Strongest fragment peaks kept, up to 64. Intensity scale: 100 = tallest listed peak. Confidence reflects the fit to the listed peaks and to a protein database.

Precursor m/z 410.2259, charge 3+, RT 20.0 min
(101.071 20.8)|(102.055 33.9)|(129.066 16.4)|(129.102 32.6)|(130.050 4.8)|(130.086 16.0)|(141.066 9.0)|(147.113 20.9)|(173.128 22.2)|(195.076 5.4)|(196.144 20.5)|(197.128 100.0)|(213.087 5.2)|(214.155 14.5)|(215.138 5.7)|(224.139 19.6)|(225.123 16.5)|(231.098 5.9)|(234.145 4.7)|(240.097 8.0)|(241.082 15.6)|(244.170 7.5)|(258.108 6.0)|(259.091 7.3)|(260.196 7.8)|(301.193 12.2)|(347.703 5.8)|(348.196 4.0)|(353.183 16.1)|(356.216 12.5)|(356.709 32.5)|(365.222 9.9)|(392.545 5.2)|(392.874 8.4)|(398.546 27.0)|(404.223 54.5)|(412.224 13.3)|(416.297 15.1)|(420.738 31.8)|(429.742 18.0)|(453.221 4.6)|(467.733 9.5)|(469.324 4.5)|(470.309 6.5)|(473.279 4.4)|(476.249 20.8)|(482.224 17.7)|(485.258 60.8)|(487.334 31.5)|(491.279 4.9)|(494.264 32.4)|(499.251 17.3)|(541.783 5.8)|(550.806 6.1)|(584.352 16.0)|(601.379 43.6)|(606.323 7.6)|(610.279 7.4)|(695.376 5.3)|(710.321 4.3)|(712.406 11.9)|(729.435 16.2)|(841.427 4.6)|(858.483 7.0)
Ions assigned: 101.071 -> a1 | 102.055 -> imm(E) | 129.102 -> y1-H2O | 130.086 -> y1-NH3 | 147.113 -> y1 | 214.155 -> a2 | 224.139 -> b2-H2O | 225.123 -> b2-NH3 | 231.098 -> EE-CO internal | 240.097 -> EQ-H2O internal | 241.082 -> EE-H2O internal | 244.170 -> y4^2 | 258.108 -> EQ internal | 259.091 -> EE internal | 260.196 -> y2 | 301.193 -> y5^2 | 353.183 -> b3-H2O | 356.709 -> y6-NH3^2 | 365.222 -> y6^2 | 404.223 -> precursor-H2O^3 | 416.297 -> y3 | 420.738 -> y7-H2O^2 | 429.742 -> y7^2 | 469.324 -> y4-H2O | 470.309 -> y4-NH3 | 482.224 -> b4-H2O | 485.258 -> y8-H2O^2 | 487.334 -> y4 | 494.264 -> y8^2 | 541.783 -> b9^2 | 550.806 -> y9^2 | 584.352 -> y5-NH3 | 601.379 -> y5 | 610.279 -> b5-H2O | 712.406 -> y6-NH3 | 729.435 -> y6 | 858.483 -> y7
Candidate: QLEEQNARLK (99%)
Formula: C51H89N17O18; Mass error: -1.0 ppm; Matched intensity: 66%; Cleavages seen: 9 of 9; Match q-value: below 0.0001; Organism: Homo sapiens; Observed mass: 1227.656 Da

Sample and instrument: The origin of the sample is Homo sapiens. Experimental condition: material: brain; extract: sarkosyl-insoluble fraction; clinical group: Parkinson's disease; method: label-free LC-MS/MS, Q Exactive Plus. Digestion protease: trypsin. The method of fragmentation was HCD.